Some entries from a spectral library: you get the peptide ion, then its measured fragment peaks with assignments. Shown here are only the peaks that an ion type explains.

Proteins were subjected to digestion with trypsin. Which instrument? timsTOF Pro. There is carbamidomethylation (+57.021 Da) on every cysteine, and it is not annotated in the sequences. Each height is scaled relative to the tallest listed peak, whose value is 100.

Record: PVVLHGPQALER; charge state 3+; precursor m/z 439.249
296.194 <8> b3
350.216 <7> VLH internal
354.172 <5> GPQA internal
357.200 <2> y6^2
420.194 <3> HGPQ internal
445.230 <5> y8-H2O^2
488.277 <19> y4
546.334 <2> b5
599.307 <13> y5-NH3
603.355 <3> b6
616.335 <7> y5
713.388 <46> y6
753.386 <11> y7-NH3
770.405 <100> y7
907.469 <20> y8
1020.547 <5> y9
Confidence: confident

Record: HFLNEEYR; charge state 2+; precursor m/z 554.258
257.135 <13> a2
285.133 <33> b2
338.177 <27> y2
380.203 <7> b3-H2O
467.219 <9> y3
536.199 <6> NEEY internal
579.245 <7> y4-NH3
693.283 <5> y5-NH3
770.343 <7> b6
823.405 <9> y6
970.453 <100> y7
Confidence: fairly confident